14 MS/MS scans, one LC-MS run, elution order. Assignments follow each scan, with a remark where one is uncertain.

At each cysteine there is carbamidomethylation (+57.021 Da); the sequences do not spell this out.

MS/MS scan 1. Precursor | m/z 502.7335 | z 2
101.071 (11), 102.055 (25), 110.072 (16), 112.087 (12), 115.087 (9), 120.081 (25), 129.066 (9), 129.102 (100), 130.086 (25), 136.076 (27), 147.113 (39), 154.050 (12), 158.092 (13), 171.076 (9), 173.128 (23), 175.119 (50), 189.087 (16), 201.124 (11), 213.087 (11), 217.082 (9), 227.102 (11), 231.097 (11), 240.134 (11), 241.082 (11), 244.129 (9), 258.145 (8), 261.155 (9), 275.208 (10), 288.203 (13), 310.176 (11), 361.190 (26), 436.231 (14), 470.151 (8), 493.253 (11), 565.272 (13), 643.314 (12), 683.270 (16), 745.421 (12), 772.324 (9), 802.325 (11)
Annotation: 175.12 [y1]; 436.23 [y3]; 565.27 [y4]; 361.19 [y5^2]; 683.27 [b6]; 158.09 [y1-NH3]; 101.07 [Q immonium]; 102.06 [E immonium]; 112.09 [R-NH3 immonium]; 120.08 [F immonium]
Peptide call: [Gln->pyro-Glu]-QGDRENFR - high
Mass error: +5.3 ppm | Protein: DDB1- and CUL4-associated factor 1 (DCAF1, Q9Y4B6) | Position in protein: 272-279 | Protein's organism: Homo sapiens | Measured neutral mass: 1003.452 Da

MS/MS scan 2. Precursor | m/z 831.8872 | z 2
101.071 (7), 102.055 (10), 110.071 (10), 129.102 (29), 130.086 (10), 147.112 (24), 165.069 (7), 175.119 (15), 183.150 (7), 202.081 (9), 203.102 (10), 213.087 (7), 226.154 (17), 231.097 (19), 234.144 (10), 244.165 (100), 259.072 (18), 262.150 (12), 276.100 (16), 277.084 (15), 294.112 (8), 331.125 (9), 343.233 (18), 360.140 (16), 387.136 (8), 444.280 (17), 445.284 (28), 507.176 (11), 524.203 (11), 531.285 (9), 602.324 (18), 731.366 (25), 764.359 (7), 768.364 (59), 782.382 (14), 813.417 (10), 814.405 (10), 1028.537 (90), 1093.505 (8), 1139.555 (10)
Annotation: 147.11 [y1]; 531.29 [y5]; 602.32 [y6]; 731.37 [y7]; 1028.54 [y10]; 231.10 [b2]; 360.14 [b3]; 507.18 [b4]; 129.10 [y1-H2O]; 130.09 [y1-NH3]; 213.09 [b2-H2O]; 203.10 [a2]; 101.07 [Q immonium]; 102.06 [E immonium]
Peptide call: TEEM[Oxidation]QPTVEANQAAK - high
Mass error: +1.9 ppm | Protein: Intermembrane lipid transfer protein VPS13B (VPS13B, Q7Z7G8) | Position in protein: 1561-1575 | Protein's organism: Homo sapiens | Measured neutral mass: 1661.760 Da

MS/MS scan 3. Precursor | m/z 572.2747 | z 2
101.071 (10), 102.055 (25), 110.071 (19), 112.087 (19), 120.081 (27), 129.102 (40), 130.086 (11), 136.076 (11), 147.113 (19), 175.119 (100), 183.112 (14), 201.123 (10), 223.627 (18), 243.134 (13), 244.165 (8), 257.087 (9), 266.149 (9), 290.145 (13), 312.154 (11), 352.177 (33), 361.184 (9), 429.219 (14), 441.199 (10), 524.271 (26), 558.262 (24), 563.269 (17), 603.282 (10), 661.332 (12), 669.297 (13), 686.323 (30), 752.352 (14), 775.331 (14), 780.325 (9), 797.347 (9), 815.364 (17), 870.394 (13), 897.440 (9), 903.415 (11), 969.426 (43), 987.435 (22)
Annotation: 175.12 [y1]; 290.15 [y2]; 352.18 [y5^2]; 312.15 [b3]; 441.20 [b4]; 969.43 [b8]; 429.22 [y3-NH3]; 558.26 [y4-NH3]; 686.32 [y5-NH3]; 815.36 [y6-NH3]; 563.27 [p-H2O^2]; 183.11 [SL-H2O internal]; 201.12 [SL internal]; 243.13 [LE internal]; 101.07 [Q immonium]; 102.06 [E immonium]; 112.09 [R-NH3 immonium]
Peptide call: [Gln->pyro-Glu]-QSLEQERDR - high
Mass error: +2.8 ppm | Protein: MYND-type zinc finger-containing chromatin reader ZMYND8 (ZMYND8, Q9ULU4) | Position in protein: 994-1002 | Protein's organism: Homo sapiens | Measured neutral mass: 1142.535 Da

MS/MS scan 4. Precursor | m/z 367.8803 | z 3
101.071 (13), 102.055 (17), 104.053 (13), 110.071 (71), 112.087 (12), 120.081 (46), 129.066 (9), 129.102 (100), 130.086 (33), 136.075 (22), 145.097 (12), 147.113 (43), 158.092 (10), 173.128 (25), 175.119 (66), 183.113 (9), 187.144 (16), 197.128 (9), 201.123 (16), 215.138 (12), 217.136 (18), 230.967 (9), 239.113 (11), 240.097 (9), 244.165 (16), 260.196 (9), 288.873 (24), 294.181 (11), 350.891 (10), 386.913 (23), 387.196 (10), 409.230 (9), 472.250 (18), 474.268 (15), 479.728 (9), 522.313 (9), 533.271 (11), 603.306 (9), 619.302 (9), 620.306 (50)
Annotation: 147.11 [y1]; 294.18 [y2]; 197.13 [y3^2]; 129.10 [y1-H2O]; 130.09 [y1-NH3]; 101.07 [Q immonium]; 104.05 [M immonium]; 110.07 [H immonium]; 120.08 [F immonium]
Peptide call: KMIQHAVFK - low; else TVNREELLK - very low
Another sequence also explains some of the peaks.
Measured neutral mass: 1100.619 Da

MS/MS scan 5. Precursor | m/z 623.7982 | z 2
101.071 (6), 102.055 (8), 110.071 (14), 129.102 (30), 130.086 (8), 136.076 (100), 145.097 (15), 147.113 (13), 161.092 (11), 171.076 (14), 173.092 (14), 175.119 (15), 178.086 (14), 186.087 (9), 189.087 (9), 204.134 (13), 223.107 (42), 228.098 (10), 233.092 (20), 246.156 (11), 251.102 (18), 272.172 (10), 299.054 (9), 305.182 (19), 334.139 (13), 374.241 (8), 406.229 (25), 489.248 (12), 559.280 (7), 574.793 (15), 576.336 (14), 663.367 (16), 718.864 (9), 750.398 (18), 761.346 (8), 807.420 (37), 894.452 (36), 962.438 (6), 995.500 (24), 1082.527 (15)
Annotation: 147.11 [y1]; 204.13 [y2]; 305.18 [y3]; 406.23 [y4]; 576.34 [y6]; 663.37 [y7]; 750.40 [y8]; 807.42 [y9]; 894.45 [y10]; 995.50 [y11]; 1082.53 [y12]; 251.10 [b2]; 129.10 [y1-H2O]; 130.09 [y1-NH3]; 489.25 [y11-H2O^2]; 233.09 [b2-H2O]; 334.14 [b3-H2O]; 223.11 [a2]; 161.09 [ST-CO internal]; 171.08 [ST-H2O internal]; 189.09 [ST internal]; 136.08 [Y immonium]
Peptide call: YSTSGSSGLTTGK with an M+1 precursor - fairly high
Measured neutral mass: 1245.582 Da (M+1 peak)

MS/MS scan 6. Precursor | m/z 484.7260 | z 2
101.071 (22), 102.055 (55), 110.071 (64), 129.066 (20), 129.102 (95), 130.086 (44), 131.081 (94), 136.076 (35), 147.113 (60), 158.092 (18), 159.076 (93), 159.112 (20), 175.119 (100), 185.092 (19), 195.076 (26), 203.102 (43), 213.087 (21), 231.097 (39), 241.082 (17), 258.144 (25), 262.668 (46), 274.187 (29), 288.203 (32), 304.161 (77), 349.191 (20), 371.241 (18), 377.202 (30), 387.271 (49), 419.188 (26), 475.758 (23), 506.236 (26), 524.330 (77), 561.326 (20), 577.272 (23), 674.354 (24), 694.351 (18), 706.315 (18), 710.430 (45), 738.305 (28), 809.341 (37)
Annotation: 147.11 [y1]; 349.19 [y3]; 231.10 [b2]; 129.10 [y1-H2O]; 130.09 [y1-NH3]; 674.35 [y6-CH4SO]; 213.09 [b2-H2O]; 203.10 [a2]; 102.06 [E immonium]
Peptide call: TEM[Oxidation]EIAMK - fairly high
Mass error: +2.1 ppm | Protein: RUN and FYVE domain-containing protein 1 (RUFY1, Q96T51) | Position in protein: 429-436 | Protein's organism: Homo sapiens | Measured neutral mass: 967.437 Da

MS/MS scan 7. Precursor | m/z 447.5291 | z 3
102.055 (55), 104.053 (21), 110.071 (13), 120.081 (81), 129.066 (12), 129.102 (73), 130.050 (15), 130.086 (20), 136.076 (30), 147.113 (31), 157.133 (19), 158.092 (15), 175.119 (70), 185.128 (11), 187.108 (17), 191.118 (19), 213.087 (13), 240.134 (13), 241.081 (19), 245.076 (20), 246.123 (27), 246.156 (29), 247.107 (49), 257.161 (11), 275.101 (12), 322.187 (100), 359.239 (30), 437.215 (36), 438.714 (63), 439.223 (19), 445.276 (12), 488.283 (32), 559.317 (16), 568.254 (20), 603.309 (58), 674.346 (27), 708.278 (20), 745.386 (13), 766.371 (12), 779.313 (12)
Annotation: 175.12 [y1]; 322.19 [y2]; 437.22 [y3]; 568.25 [y4]; 257.16 [b2]; 158.09 [y1-NH3]; 240.13 [b2-NH3]; 120.08 [b2-H2O^2]; 102.06 [E immonium]; 104.05 [M immonium]
Peptide call: KQEEEEMDFR - fairly high
Mass error: -4.4 ppm | Protein: RAC-alpha serine/threonine-protein kinase (AKT1, P31749) | Position in protein: 112-121 | Protein's organism: Homo sapiens | Measured neutral mass: 1339.565 Da

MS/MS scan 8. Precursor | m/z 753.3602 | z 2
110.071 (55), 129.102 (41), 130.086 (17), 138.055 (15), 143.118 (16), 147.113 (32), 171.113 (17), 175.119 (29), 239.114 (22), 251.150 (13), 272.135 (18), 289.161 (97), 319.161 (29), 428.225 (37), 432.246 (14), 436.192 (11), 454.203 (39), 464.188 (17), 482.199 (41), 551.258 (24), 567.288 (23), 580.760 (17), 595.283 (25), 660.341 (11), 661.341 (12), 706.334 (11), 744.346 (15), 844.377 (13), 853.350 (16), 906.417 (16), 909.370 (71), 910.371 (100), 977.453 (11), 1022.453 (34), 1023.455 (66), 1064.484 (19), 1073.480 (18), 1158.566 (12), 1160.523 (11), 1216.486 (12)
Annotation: 147.11 [y1]; 706.33 [y7]; 906.42 [y9]; 977.45 [y10]; 1064.48 [y11]; 171.11 [b2]; 129.10 [y1-H2O]; 130.09 [y1-NH3]; 143.12 [a2]; 744.35 [p-H2O^2]
Peptide call: GLEAASAAEAADSSQK - fairly high
Mass error: +3.5 ppm | Protein: Testis-specific Y-encoded-like protein 4 (TSPYL4, Q9UJ04) | Position in protein: 99-114 | Protein's organism: Homo sapiens | Measured neutral mass: 1504.706 Da

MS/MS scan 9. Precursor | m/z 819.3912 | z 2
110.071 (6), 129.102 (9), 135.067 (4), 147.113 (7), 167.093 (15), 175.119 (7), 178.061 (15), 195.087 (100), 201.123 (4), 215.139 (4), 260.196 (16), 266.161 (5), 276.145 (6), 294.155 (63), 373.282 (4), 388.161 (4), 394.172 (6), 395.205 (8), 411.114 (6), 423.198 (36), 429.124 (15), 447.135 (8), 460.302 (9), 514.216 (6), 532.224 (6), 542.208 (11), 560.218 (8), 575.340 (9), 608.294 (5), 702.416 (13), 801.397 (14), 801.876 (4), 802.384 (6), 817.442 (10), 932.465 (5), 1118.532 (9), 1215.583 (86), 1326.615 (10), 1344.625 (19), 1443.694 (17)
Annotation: 175.12 [y1]; 702.42 [y6]; 817.44 [y7]; 932.47 [y8]; 1118.53 [y10]; 1215.58 [y11]; 608.29 [y11^2]; 1344.63 [y12]; 1443.69 [y13]; 195.09 [b2]; 294.16 [b3]; 423.20 [b4]; 1326.62 [y12-H2O]; 276.15 [b3-H2O]; 167.09 [a2]; 266.16 [a3]; 395.21 [a4]; 110.07 [H immonium]
Peptide call: GHVEPGEDDLETALR - high
Mass error: -0.9 ppm | Protein: Bis(5'-nucleosyl)-tetraphosphatase [asymmetrical] (NUDT2, P50583) | Position in protein: 43-57 | Protein's organism: Homo sapiens | Measured neutral mass: 1636.768 Da

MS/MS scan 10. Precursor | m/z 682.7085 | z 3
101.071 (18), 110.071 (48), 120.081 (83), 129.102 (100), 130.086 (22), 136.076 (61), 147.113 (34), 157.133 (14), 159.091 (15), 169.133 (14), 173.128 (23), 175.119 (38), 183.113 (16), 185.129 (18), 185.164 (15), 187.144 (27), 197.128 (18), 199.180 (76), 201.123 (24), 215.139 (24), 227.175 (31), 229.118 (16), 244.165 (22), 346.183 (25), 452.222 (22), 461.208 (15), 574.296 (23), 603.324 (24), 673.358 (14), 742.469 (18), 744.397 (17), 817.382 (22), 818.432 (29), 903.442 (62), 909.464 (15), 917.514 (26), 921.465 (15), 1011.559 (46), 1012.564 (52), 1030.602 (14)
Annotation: 147.11 [y1]; 346.18 [y6^2]; 903.44 [y8]; 452.22 [y8^2]; 818.43 [b7]; 917.51 [b8]; 1030.60 [b9]; 129.10 [y1-H2O]; 130.09 [y1-NH3]; 673.36 [y6-H2O]; 1012.56 [b9-H2O]; 120.08 [F immonium]
Peptide call: KVNFTVEVLLPDKASEEK - fairly high
Mass error: -0.4 ppm | Protein: SEC14-like protein 2 (SEC14L2, O76054) | Position in protein: 376-393 | Protein's organism: Homo sapiens | Measured neutral mass: 2045.104 Da

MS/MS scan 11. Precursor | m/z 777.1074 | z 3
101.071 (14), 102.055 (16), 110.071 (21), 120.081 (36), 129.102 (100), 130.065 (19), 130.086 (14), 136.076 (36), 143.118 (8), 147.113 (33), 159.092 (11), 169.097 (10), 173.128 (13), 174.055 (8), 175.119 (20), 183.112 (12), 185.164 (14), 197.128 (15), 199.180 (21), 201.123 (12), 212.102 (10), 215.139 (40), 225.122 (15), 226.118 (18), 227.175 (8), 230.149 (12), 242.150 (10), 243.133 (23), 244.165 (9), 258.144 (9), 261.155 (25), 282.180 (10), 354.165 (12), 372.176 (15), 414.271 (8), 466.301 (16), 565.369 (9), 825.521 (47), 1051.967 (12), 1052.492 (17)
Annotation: 147.11 [y1]; 261.16 [y2]; 825.52 [y8]; 243.13 [b2]; 372.18 [b3]; 129.10 [y1-H2O]; 130.09 [y1-NH3]; 225.12 [b2-H2O]; 354.17 [b3-H2O]; 102.06 [a1]; 215.14 [a2]; 282.18 [PAL internal]; 466.30 [PALLA internal]; 565.37 [PALLAV internal]; 101.07 [Q immonium]; 136.08 [Y immonium]
Peptide call: ELELYKEELQTKPALLAVNK - fairly high
Mass error: +2.7 ppm | Protein: GTP-binding protein 10 (GTPBP10, A4D1E9) | Position in protein: 260-279 | Protein's organism: Homo sapiens | Measured neutral mass: 2328.300 Da

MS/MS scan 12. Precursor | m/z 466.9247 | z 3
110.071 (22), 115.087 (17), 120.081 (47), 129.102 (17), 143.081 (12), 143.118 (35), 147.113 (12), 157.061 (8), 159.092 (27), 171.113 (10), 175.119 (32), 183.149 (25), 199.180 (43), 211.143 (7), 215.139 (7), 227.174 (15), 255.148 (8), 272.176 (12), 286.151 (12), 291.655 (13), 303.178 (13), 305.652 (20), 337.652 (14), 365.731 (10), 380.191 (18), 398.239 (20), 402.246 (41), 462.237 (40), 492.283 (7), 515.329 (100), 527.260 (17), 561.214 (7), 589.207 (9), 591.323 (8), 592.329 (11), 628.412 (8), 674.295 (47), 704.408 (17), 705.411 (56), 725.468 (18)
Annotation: 175.12 [y1]; 303.18 [y2]; 402.25 [y3]; 515.33 [y4]; 628.41 [y5]; 725.47 [y6]; 380.19 [b3]; 527.26 [b4]; 674.30 [b5]; 337.65 [b5^2]; 286.15 [y2-NH3]; 215.14 [a2]; 183.15 [PL-CO internal]; 199.18 [LL-CO internal]; 211.14 [PL internal]; 227.17 [LL internal]; 561.21 [EHFM[Oxidation] internal]; 110.07 [H immonium]; 120.08 [F immonium]
Peptide call: IEHFM[Oxidation]PLLVQR - high
Mass error: +2.4 ppm | Protein: AP-1 complex subunit mu-2 (AP1M2, Q9Y6Q5) | Position in protein: 30-40 | Protein's organism: Homo sapiens | Measured neutral mass: 1397.752 Da

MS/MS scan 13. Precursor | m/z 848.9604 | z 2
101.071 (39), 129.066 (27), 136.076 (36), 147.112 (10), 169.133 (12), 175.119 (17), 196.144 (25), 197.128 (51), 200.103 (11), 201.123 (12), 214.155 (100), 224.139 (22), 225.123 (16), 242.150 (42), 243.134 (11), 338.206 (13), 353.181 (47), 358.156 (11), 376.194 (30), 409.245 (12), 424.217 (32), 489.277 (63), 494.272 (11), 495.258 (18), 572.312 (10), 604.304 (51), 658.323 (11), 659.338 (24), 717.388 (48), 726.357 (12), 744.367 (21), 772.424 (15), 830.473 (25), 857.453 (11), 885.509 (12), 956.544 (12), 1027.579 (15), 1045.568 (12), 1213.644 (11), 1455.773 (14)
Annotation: 147.11 [y1]; 409.25 [y3]; 572.31 [y4]; 659.34 [y5]; 772.42 [y6]; 885.51 [y7]; 956.54 [y8]; 1027.58 [y9]; 1213.64 [y11]; 1455.77 [y13]; 242.15 [b2]; 224.14 [b2-H2O]; 225.12 [b2-NH3]; 338.21 [b3-NH3]; 101.07 [a1]; 214.16 [a2]; 201.12 [IS internal]; 243.13 [LE internal]; 136.08 [Y immonium]
Peptide call: QILEDAAALISYYVK - high
Mass error: -1.2 ppm | Protein: Paired amphipathic helix protein Sin3b (SIN3B, O75182) | Position in protein: 660-674 | Protein's organism: Homo sapiens | Measured neutral mass: 1695.906 Da

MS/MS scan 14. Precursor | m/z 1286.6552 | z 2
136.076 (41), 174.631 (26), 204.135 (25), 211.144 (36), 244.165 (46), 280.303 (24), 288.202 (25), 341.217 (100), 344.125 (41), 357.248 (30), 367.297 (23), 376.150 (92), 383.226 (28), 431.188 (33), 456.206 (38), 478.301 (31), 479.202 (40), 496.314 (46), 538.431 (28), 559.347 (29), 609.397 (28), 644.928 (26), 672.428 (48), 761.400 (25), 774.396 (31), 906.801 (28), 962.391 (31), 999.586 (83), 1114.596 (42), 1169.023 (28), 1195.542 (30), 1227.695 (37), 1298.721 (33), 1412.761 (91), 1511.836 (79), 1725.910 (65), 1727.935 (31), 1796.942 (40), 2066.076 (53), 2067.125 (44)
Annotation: 288.20 [y2]; 559.35 [y5]; 672.43 [y6]; 999.59 [y9]; 1114.60 [y10]; 1227.70 [y11]; 1298.72 [y12]; 1412.76 [y13]; 1511.84 [y14]; 1725.91 [y16]; 1796.94 [y17]; 2066.08 [y20]; 376.15 [b3]; 962.39 [b9]; 344.13 [PDM internal]; 456.21 [PTAAD internal]; 136.08 [Y immonium]
Peptide call: YPDMPTAADVVNALDQQALASILR - fairly high
Mass error: -1.7 ppm | Protein: 12S rRNA N(4)-cytidine methyltransferase METTL15 (METTL15, A6NJ78) | Position in protein: 201-224 | Protein's organism: Homo sapiens | Measured neutral mass: 2571.296 Da

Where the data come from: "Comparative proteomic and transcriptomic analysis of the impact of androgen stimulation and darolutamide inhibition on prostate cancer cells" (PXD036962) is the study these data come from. Taxon: Homo sapiens. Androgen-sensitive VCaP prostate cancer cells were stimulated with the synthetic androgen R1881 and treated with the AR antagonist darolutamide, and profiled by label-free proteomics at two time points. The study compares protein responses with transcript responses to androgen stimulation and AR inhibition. Sample conditions: strain: VCaP; material: prostate cancer cell line. Proteins were proteolysed with trypsin. Fragmentation was carried out by HCD, with Q Exactive Plus as the instrument.